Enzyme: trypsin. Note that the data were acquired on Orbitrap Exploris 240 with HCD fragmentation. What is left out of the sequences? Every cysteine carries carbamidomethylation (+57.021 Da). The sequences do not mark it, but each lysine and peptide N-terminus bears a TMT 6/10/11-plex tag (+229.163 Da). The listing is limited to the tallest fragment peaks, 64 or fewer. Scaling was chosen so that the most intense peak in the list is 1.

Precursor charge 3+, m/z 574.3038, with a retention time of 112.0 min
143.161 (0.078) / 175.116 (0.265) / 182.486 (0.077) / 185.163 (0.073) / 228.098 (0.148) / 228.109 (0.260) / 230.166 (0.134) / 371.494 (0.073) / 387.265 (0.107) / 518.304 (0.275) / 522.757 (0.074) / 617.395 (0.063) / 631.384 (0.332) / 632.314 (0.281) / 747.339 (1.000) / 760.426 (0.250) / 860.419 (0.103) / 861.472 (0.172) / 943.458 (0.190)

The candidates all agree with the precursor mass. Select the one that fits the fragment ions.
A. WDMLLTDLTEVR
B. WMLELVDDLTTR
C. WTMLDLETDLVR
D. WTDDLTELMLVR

WTDDLTELMLVR (D). Series b and y, matched ions: 1 for A, 1 for B, 2 for C and 9 for D.

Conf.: confident, 99%
Peaks accounted for:
175.116	y1
387.265	y3
518.304	y4
631.384	y5
760.426	y6
861.472	y7
632.314	b3
747.339	b4
860.419	b5
943.458	b6-H2O
230.166	cleaved tag